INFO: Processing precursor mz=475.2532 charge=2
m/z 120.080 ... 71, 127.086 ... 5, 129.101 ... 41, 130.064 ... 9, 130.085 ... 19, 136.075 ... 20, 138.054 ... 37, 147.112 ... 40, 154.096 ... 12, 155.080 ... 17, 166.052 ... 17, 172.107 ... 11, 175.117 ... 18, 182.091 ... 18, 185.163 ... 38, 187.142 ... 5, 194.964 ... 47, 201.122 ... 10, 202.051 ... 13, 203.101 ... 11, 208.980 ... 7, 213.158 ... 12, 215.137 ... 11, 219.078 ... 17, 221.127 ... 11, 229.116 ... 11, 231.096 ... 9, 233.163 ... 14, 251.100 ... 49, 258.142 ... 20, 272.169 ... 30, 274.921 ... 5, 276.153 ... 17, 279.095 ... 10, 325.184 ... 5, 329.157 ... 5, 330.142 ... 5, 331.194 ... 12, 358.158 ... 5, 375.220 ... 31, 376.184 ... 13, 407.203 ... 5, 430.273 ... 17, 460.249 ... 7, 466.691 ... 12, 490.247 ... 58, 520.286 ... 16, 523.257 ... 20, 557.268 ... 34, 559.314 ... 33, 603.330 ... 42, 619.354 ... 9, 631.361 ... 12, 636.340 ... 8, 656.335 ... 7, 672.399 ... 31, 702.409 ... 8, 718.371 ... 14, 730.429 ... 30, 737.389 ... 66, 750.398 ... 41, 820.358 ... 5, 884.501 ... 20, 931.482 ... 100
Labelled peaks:
- 120.080: imm. F
- 129.101: y1-H2O
- 130.085: y1-NH3
- 147.112: y1
- 172.107: a2
- 182.091: b2-H2O
- 258.142: y2-H2O
- 276.153: y2
- 329.157: b3-H2O
- 330.142: b3-NH3
- 375.220: y3
- 376.184: internal FLD
- 460.249: b4
- 490.247: y4
- 557.268: b5-H2O
- 603.330: y5
- 656.335: b6-H2O
- 750.398: y6
Plausible peptides: {"QAFLDVEK": "firm"}
Molecular formula: C43H68N10O14
Calculated mass: 948.4916 Da
Intensity explained: 35%
Neutral mass: 948.492 Da

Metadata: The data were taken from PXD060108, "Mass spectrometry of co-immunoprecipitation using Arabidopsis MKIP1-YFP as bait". Organism of origin: Arabidopsis thaliana. Conditions of this sample: strain: Col-0; extract: anti-YFP co-immunoprecipitate. Cleaved with trypsin. Run on Q Exactive. Fragment peaks have been charge-reduced to 1+ wherever their charge could be determined.